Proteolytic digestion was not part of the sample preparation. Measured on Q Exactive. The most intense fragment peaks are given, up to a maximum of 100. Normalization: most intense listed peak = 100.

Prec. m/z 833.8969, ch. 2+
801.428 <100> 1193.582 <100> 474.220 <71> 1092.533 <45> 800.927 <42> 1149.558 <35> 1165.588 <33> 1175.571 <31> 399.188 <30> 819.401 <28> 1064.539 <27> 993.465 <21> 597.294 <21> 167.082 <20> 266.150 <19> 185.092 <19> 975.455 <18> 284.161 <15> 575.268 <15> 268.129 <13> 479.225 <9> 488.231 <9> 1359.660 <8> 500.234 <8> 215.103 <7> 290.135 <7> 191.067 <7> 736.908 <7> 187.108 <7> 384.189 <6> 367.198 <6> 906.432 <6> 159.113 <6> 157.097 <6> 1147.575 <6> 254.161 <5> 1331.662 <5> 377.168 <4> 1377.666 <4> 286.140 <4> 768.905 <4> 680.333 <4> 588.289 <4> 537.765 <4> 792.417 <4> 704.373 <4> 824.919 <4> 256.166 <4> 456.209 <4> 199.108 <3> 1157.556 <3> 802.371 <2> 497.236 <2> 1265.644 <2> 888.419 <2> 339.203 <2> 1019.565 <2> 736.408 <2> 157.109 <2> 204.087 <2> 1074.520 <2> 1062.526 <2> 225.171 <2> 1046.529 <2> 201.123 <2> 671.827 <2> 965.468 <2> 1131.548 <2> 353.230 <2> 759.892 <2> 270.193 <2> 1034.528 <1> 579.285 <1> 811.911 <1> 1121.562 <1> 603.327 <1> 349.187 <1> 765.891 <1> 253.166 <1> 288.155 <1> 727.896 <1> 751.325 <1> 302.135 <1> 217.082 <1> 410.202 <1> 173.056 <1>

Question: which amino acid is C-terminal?
That is glycine (G).

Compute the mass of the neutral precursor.
From (m/z − 1.00728) × 2 we get 1665.779 Da.

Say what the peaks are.
191.067  y2
290.135  y3
377.168  y4
474.220  y5
575.268  y6
254.161  b2
353.230  b3
603.327  b5
704.373  b6
819.401  b7
906.432  b8
993.465  b9
497.236  b9++
1092.533  b10
1193.582  b11
597.294  b11++
1377.666  b13
173.056  y2-H2O
456.209  y5-H2O
802.371  b7-NH3
888.419  b8-H2O
975.455  b9-H2O
488.231  b9-H2O++
1074.520  b10-H2O
537.765  b10-H2O++
1175.571  b11-H2O
588.289  b11-H2O++
1359.660  b13-H2O
680.333  b13-H2O++
965.468  a9
1064.539  a10
1165.588  a11
157.097  PS-CO internal
159.113  VS-CO internal
167.082  PS-H2O internal
185.092  PS internal
187.108  VS internal
199.108  TP internal
201.123  VT internal
215.103  VD internal
217.082  TD internal
266.150  PVS-H2O internal
268.129  TPS-H2O internal
284.161  PVS internal
286.140  TPS internal
288.155  SVT internal
302.135  SVD internal
399.188  PSVD internal

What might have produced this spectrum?
RPVSYTDSSVTPSVDG
Match confidence: near certain
Alternatives: -

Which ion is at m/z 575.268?
The peak at m/z 575.268 is assigned to y6, which represents the last 6 residues (TPSVDG), charge 1+.